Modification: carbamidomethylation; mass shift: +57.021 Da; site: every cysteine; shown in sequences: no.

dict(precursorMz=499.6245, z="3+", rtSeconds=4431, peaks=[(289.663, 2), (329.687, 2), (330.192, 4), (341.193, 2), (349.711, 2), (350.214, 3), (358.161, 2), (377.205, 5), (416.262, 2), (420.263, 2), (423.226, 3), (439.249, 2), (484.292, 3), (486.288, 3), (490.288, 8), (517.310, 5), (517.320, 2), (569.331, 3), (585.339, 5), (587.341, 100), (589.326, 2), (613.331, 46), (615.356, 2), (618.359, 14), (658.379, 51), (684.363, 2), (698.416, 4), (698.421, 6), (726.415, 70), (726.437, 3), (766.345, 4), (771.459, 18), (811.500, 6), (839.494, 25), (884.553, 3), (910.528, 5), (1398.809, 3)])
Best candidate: VRVEELLAPLTEK (90%)
Modified residues: none | Elemental formula: C67H117N17O21 | Theoretical neutral mass: 1495.8610 Da | Matched intensity: 84% | Cleavages seen: 7 of 12
Peak assignments: 377.205 y3, 490.288 y4, 587.341 y5, 658.379 y6, 329.687 y6^2, 771.459 y7, 884.553 y8, 484.292 b4, 613.331 b5, 726.415 b6, 839.494 b7, 910.528 b8, 569.331 y5-18, 585.339 a5, 698.421 a6, 811.500 a7, 358.161 int VEE
Further peaks fit a co-eluting peptide: ATM(ox)EIFGLTTQLR (3+), giving 416.262 y3, 517.310 y4, 618.359 y5, 766.345 b7

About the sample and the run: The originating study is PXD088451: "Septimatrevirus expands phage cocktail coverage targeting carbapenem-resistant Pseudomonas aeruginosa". Proteins extracted in SDT buffer at 95°C, FASP digestion with trypsin, peptides extracted with formic acid/acetonitrile into PEG-preloaded vials; nanoLC (RSLC, 2-column, 108 min) DDA on timsTOF HT. Enzyme: trypsin. Mass spectrometer: timsTOF HT.